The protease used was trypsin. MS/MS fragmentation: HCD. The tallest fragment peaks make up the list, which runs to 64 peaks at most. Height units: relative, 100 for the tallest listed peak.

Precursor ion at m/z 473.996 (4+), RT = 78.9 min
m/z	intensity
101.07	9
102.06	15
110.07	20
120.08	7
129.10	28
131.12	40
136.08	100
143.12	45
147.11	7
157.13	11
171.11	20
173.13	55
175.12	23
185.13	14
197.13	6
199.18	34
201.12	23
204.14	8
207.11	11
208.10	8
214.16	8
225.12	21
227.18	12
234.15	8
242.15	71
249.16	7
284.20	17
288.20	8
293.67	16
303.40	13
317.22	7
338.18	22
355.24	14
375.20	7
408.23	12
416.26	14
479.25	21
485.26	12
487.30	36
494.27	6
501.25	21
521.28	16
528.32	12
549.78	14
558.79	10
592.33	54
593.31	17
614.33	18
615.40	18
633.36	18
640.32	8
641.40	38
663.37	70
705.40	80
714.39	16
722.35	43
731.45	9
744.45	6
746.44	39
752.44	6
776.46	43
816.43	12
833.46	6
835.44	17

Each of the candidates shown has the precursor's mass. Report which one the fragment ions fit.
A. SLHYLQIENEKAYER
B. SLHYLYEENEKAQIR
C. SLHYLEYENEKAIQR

B: SLHYLYEENEKAQIR.

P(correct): 0.99
Peak identities: imm(Q) = 101.07, imm(E) = 102.06, imm(H) = 110.07, imm(Y) = 136.08, a(2) = 173.13, y(1) = 175.12, b(2) = 201.12, y(2) = 288.20, b(3) = 338.18, y(3) = 416.26, y(8)-H2O++ = 485.26, y(4) = 487.30, y(8)++ = 494.27, b(4) = 501.25, y(9)-H2O++ = 549.78, y(9)++ = 558.79, b(5) = 614.33, y(5) = 615.40, y(10)++ = 640.32, y(6) = 744.45